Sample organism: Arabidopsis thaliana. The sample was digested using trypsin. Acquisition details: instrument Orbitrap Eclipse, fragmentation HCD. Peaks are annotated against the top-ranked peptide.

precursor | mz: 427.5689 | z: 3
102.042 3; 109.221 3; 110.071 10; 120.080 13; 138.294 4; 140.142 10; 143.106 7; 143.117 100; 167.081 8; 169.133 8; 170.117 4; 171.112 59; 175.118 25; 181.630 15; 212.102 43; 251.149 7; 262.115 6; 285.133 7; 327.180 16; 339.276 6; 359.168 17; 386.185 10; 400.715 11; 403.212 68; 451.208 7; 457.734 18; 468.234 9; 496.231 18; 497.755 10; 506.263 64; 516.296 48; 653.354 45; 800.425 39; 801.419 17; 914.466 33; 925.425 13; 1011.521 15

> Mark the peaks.
y1 +R (175.118), y3 +PM (403.212), y4 +L (516.296), y5 +H (653.354), y5(2+) (327.180), y6 +F (800.425), y6(2+) (400.715), y7 +N (914.466), y7(2+) (457.734), y8 +P (1011.521), y8(2+) (506.263), b2 +AV (171.112), y3-NH3 (386.185), y8-NH3(2+) (497.755), a2 (143.117), int. PN (212.102), int. HL (251.149), int. FH (285.133), int. PNF (359.168), int. PNFH (496.231), H immonium (110.071), F immonium (120.080)

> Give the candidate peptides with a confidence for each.
AVVPNFHLPMR (confident)